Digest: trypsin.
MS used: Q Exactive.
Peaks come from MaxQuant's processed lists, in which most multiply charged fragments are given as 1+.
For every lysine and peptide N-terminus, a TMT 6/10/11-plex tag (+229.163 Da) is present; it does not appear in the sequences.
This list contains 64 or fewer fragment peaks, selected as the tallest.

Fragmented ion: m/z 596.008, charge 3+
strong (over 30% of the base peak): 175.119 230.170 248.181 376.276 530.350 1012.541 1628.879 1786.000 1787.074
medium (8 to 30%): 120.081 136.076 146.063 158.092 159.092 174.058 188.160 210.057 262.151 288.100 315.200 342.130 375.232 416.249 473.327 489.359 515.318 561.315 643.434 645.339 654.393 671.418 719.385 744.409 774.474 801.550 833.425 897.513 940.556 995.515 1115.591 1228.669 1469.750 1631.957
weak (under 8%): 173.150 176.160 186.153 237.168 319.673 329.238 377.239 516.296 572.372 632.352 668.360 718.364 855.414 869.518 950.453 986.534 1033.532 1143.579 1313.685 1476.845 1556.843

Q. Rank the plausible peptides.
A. WVRPEDMLGPK
Chance of being right: 99%
Alternative assignments: none in contention

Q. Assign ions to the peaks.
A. 159.092: Imm-W; 230.170: cleaved tag; 237.168: y2^2; 342.130: int. PED; 376.276: y1; 416.249: b1; 473.327: y2; 515.318: b2; 530.350: y3; 643.434: y4; 654.393: b3-17; 671.418: b3; 774.474: y5; 869.518: a5; 897.513: b5; 995.515: b6-17; 1012.541: b6; 1115.591: y8; 1143.579: b7; 1313.685: b9; 1786.000: precursor

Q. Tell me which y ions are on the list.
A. y1, y2, y3, y4, y5 and y8.

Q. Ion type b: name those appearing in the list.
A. b1, b2, b3, b5, b6, b7 and b9.

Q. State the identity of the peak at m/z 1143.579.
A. The ion at m/z 1143.579 is b7, corresponding to the first 7 residues (WVRPEDM), charge 1+.

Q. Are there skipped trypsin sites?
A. It has none.